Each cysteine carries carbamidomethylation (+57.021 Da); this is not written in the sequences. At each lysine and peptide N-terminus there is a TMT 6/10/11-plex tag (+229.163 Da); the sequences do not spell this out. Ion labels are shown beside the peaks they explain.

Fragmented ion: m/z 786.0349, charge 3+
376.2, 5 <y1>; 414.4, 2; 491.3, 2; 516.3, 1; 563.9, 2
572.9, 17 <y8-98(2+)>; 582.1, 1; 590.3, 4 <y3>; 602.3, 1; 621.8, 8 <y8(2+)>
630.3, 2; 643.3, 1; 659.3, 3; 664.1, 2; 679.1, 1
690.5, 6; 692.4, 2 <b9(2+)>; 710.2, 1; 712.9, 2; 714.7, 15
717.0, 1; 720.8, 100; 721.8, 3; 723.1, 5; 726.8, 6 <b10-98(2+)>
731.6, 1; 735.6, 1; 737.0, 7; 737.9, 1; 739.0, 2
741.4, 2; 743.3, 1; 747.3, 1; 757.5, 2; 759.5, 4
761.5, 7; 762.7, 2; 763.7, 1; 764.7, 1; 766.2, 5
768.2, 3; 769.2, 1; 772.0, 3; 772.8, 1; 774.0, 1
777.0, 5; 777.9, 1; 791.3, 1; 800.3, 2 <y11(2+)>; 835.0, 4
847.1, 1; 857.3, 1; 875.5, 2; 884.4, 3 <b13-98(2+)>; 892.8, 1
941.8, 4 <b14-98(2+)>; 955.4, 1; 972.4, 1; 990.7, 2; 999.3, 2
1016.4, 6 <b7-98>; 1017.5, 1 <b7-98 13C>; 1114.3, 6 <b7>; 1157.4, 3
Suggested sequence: LS[Phospho]CSLEDLRS[Phospho]ESVDK
Reliability: 50%
Could also be: LSCS[Phospho]LEDLRS[Phospho]ESVDK, 30%; LS[Phospho]CSLEDLRSES[Phospho]VDK, 10%; LSCS[Phospho]LEDLRSES[Phospho]VDK, 5%
These differ only in where the modification sits.
Protein: Liprin-beta-2 (PPFIBP2, Q8ND30); Organism: Homo sapiens; Observed mass: 2355.083 Da

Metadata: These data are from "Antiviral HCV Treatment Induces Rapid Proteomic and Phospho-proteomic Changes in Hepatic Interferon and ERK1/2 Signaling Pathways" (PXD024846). The analysed material came from Homo sapiens. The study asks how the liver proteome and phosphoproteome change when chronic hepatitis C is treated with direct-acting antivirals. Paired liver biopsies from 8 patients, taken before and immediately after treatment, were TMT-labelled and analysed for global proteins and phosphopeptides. The sample: material: liver biopsy; clinical group: chronic hepatitis C virus infection; treatment: before and after direct-acting antiviral therapy mixed in TMT plex. The measurements were made on Orbitrap Fusion. Expect fragment mass errors of up to 0.5 m/z.